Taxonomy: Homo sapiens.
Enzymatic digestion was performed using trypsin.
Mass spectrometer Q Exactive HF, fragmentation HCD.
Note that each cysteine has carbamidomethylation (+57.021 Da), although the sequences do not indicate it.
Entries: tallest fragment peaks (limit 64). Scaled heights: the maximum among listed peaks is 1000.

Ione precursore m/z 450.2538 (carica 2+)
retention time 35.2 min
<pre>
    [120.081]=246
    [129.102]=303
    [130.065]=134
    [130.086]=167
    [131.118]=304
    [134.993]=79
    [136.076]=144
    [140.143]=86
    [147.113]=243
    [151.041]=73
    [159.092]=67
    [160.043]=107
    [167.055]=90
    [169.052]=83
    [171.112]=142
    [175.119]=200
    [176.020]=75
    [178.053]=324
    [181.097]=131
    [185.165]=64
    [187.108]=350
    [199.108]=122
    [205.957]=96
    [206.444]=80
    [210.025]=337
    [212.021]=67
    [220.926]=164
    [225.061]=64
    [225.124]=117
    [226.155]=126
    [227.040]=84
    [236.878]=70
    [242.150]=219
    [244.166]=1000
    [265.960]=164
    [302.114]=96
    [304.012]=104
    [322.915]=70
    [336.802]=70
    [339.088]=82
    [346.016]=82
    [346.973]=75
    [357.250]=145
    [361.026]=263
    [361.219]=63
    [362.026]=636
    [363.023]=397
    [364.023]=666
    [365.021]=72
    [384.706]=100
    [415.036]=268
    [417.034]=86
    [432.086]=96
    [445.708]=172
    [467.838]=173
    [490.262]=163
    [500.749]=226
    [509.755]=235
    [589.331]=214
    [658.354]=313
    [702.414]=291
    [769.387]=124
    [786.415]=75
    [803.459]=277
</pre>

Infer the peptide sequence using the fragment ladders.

With a charge of 2+, the precursor at m/z 450.2538 amounts to 898.493 Da as a neutral molecule.

y series | from C-terminus | start H2O + H+ (19.018):
y1 147.113: +128.095 = K
y2 244.166: +97.053 = P
y3 357.250: +113.084 = L/I
y5 658.354: +301.104 = possibly D + W (order not shown)
y6 786.415: +128.061 = Q
Between the last y ion and the whole peptide (MH+): 113.09 = L/I

That gives LQ[301.104 Da]LPK; these steps do not settle the rest. Any L could be I.

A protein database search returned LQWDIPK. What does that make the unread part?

The gap of 301.104 is WD, calculated 301.106.
Whole peptide: calculated 898.491 Da, measured 898.493.

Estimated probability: 99%
Assigned peaks: y1-H2O at 129.10 | y1-NH3 at 130.09 | y1 at 147.11 | imm W at 159.09 | b2-NH3 at 225.12 | y2-H2O at 226.16 | b2 at 242.15 | y2 at 244.17 | y3 at 357.25 | y6-H2O^2 at 384.71 | y5 at 658.35 | y6-NH3 at 769.39 | y6 at 786.42